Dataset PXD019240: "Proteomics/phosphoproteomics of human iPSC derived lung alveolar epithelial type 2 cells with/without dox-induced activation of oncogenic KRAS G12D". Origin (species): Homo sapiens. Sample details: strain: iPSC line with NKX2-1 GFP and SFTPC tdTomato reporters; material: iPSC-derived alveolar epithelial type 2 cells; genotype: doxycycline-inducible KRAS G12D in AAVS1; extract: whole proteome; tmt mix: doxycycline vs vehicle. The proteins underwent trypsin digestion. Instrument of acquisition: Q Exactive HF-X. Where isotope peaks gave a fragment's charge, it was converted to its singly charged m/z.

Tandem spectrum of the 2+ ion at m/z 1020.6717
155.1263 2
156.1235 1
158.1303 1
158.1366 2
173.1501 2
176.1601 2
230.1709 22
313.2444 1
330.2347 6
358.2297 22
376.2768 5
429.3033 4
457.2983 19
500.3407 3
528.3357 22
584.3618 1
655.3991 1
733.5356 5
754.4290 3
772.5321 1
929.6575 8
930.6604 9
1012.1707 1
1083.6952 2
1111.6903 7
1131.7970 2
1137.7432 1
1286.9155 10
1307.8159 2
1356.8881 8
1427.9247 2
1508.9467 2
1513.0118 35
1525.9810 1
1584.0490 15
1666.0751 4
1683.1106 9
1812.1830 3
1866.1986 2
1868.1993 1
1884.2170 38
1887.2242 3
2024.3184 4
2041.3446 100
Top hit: [TMT6plex]-QVAPEK[TMT6plex]PVK[TMT6plex]K[TMT6plex]
Assignment confidence: almost certain
Runners-up: none in contention
Modified residues: a TMT 6/10/11-plex tag on the N-terminus, a TMT 6/10/11-plex tag on K6, a TMT 6/10/11-plex tag on K9 and a TMT 6/10/11-plex tag on K10
Formula: C83[13C]16H170N18[15N]4O22
Explained intensity: 53%
Bonds covered: 7 of 9
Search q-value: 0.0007
From protein: Activated RNA polymerase II transcriptional coactivator p15 (SUB1, P53999)
Precursor neutral mass: 2039.329 Da
Peak labels: {"230.1709": "cleaved tag", "330.2347": "a1", "358.2297": "b1", "376.2768": "y1", "429.3033": "a2", "457.2983": "b2", "500.3407": "a3", "528.3357": "b3", "584.3618": "int PEK[TMT6plex]", "655.3991": "int APEK[TMT6plex]", "733.5356": "y2", "754.4290": "b5", "929.6575": "y4", "930.6604": "y4 isotope", "1083.6952": "a6", "1111.6903": "b6", "1137.7432": "int PEK[TMT6plex]PVK[TMT6plex]", "1286.9155": "y5", "1307.8159": "b8", "1513.0118": "y7", "1584.0490": "y8", "1683.1106": "y9"}